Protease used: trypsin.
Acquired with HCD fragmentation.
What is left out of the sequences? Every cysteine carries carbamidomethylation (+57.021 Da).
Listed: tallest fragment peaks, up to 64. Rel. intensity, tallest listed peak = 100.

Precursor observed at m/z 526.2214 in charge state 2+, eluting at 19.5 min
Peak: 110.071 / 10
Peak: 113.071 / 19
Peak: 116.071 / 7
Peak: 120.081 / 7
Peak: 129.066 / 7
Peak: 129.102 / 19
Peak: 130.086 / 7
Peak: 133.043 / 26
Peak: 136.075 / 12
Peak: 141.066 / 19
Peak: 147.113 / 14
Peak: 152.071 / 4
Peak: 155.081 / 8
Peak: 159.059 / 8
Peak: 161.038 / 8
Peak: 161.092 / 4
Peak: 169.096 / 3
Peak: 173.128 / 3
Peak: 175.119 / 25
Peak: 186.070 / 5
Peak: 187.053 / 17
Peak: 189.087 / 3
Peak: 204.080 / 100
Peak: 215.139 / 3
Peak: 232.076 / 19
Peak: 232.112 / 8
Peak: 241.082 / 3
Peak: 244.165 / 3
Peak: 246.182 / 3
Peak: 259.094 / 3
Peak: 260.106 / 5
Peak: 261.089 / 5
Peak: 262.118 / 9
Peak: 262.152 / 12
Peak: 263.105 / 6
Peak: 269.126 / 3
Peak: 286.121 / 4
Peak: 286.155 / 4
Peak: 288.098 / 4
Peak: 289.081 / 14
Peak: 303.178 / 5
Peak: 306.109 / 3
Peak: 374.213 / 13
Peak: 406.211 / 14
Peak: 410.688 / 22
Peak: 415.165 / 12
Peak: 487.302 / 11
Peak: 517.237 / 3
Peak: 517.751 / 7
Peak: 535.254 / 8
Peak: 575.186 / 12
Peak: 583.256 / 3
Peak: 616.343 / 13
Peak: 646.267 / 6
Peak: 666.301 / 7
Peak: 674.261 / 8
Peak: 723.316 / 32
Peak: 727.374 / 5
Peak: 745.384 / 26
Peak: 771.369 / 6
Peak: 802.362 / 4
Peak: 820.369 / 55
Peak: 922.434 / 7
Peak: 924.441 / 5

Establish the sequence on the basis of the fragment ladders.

The precursor at m/z 526.2214 with charge 2+ has a neutral mass of 1050.428 Da.

Reading the y ions from the C-terminus, with water plus a proton (19.018) as the start:
y1 147.113: +128.095 = K
y2 246.182: +99.069 = V
y3 406.211: +160.029 = C(+57.02)
y4 535.254: +129.043 = E
y5 666.301: +131.047 = M
y6 723.316: +57.015 = G
y7 820.369: +97.053 = P
From: last y ion; to: whole peptide (MH+); difference: 231.07 = a gap that fits A + C(+57.02) (order open)

These singly charged ions give only part of the sequence: <231.07>PGMECVK.

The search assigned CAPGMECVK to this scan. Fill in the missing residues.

- C[Carbamidomethyl]A: calculated 231.068, observed 231.07
Peptide mass: 1050.430 Da (calculated).

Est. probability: 99%
Peak labels:
* 129.102 = y1-H2O
* 130.086 = y1-NH3
* 133.043 = a1
* 147.113 = y1
* 155.081 = int PG
* 169.096 = int AP
* 204.080 = a2
* 232.076 = b2
* 232.112 = int CV-CO
* 246.182 = y2
* 260.106 = int CV
* 261.089 = int ME
* 286.121 = int PGM
* 406.211 = y3
* 410.688 = y7(2+)
* 415.165 = int PGME
* 535.254 = y4
* 666.301 = y5
* 674.261 = int PGMECV
* 723.316 = y6
* 802.362 = y7-H2O
* 820.369 = y7